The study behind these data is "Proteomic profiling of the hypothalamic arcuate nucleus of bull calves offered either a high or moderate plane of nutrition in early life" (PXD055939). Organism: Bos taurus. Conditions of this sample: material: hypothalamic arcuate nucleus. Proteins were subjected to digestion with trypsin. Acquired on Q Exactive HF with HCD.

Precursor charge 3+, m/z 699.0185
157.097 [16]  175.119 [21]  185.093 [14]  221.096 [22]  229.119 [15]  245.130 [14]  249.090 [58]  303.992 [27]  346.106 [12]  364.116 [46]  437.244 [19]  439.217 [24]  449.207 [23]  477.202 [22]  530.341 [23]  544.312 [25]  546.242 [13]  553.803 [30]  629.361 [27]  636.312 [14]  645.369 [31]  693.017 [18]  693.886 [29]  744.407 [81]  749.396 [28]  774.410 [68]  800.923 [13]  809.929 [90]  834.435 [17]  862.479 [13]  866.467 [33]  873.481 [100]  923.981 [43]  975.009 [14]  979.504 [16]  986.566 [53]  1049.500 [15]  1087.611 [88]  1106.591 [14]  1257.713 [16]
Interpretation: M[+15.9949]TDIMTEGITIVEDINKR
Estimated confidence: 0.99
PTMs: oxidation on M1; Molecular formula: C87H151N23O32S2; Precursor error: -0.0 ppm; Intensity explained: 81%; Backbone bonds with an ion: 13 of 17; Protein: Syntaxin-binding protein 1 (STXBP1, P61763); Position in protein: 47-64; Species: Bos taurus; Order not shown by the fragments: M1-T2, G8-I9, I15-K17
Interpreted peaks:
157.097 [16] [n/a]  175.119 [21] [y1]  185.093 [14] [b2-CH4SO]  221.096 [22] [a2]  229.119 [15] [int. DI]  245.130 [14] [int. IM]  249.090 [58] [b2]  303.992 [27] [n/a]  346.106 [12] [b3-H2O]  364.116 [46] [b3]  437.244 [19] [y7++]  439.217 [24] [n/a]  449.207 [23] [a4]  477.202 [22] [b4]  530.341 [23] [y4]  544.312 [25] [y9++]  546.242 [13] [n/a]  553.803 [30] [n/a]  629.361 [27] [y11++]  636.312 [14] [n/a]  645.369 [31] [y5]  693.017 [18] [parent-H2O+++]  693.886 [29] [y12++]  744.407 [81] [y13++]  749.396 [28] [n/a]  774.410 [68] [y6]  800.923 [13] [y14-H2O++]  809.929 [90] [y14++]  834.435 [17] [n/a]  862.479 [13] [n/a]  866.467 [33] [y15++]  873.481 [100] [y7]  923.981 [43] [y16++]  975.009 [14] [n/a]  979.504 [16] [n/a]  986.566 [53] [y8]  1049.500 [15] [n/a]  1087.611 [88] [y9]  1106.591 [14] [n/a]  1257.713 [16] [y11]